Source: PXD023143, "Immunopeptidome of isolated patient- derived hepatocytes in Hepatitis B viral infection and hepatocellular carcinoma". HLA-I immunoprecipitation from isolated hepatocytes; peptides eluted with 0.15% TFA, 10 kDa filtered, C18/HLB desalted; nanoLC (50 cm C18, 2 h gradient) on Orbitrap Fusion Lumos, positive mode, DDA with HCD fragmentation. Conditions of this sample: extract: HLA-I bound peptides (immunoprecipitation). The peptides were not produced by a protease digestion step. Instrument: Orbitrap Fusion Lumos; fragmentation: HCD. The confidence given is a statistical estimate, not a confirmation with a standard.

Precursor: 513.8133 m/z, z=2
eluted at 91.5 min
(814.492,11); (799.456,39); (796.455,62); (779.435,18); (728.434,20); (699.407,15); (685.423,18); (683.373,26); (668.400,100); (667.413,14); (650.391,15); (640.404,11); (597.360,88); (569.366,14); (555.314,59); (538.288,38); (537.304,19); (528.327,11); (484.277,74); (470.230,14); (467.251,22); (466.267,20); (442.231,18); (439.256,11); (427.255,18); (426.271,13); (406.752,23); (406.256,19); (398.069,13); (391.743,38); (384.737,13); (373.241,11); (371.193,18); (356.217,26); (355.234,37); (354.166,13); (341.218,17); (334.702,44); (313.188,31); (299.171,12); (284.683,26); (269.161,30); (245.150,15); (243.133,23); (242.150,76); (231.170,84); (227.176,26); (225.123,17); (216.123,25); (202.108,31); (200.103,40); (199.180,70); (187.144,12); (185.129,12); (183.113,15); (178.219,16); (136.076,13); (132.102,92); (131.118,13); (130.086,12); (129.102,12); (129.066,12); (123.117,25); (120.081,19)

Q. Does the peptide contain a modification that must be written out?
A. No.

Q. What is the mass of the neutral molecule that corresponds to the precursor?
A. In daltons, 1025.612, from (m/z − 1.00728) × 2.

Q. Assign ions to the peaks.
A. 132.10: y1 +L | 231.17: y2 +V | 242.15: b2 +LQ | 355.23: b3 +L | 484.28: b4 +E | 597.36: b5 +L | 668.40: b6 +A | 796.46: b7 +Q | 341.22: y3-H2O | 225.12: b2-NH3 | 466.27: b4-H2O | 467.25: b4-NH3 | 650.39: b6-H2O | 779.44: b7-NH3 | 569.37: a5 | 640.40: a6 | 299.17: internal AQV | 313.19: internal LAQ | 356.22: internal LEL | 371.19: internal QLE | 427.26: internal LELA | 442.23: internal ELAQ

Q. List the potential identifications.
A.
- LQLELAQVL 99%